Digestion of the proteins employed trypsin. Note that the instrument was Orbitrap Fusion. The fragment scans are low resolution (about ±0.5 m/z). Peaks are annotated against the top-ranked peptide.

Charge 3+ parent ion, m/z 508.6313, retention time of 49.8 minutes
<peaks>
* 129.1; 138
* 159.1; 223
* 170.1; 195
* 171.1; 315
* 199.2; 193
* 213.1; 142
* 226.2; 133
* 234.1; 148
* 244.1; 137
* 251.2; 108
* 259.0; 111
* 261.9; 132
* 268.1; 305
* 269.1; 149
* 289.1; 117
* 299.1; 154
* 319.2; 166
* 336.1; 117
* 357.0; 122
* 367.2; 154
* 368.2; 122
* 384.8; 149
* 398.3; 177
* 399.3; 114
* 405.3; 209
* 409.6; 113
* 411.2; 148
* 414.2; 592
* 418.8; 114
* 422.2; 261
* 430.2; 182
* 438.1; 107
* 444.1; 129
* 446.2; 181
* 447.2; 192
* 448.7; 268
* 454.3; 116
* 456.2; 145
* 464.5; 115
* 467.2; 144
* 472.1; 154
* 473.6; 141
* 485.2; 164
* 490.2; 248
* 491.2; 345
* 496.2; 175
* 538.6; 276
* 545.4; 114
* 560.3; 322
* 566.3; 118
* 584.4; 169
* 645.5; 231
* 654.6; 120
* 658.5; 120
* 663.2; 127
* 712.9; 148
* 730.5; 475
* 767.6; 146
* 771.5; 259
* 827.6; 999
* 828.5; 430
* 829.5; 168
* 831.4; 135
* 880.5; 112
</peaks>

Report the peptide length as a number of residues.
The peptide has 15 residues.

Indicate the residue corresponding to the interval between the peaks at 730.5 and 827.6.
The residue mass of proline (P) is 97.1, which matches the gap of 97.1.

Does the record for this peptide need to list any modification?
No modifications to list.

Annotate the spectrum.
y3+ = 319.2, y4+ = 447.2, y5+ = 560.3, y7+ = 730.5, y8+ = 827.6, y8++ = 414.2, y14++ = 712.9, b2+ = 199.2, b4+ = 398.3, b6+ = 584.4, y1-H2O+ = 129.1, y4-NH3+ = 430.2, a2+ = 171.1, y8+ isotope = 828.5

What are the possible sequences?
VVAQSVLPGILQGDK
Probability: 99%

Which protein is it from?
Clustered mitochondria protein (FMT, F4J5S1), residues 575 to 589 (not unique: other genes encoding it, 5).

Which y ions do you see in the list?
y3, y4, y5, y7, y8 and y14.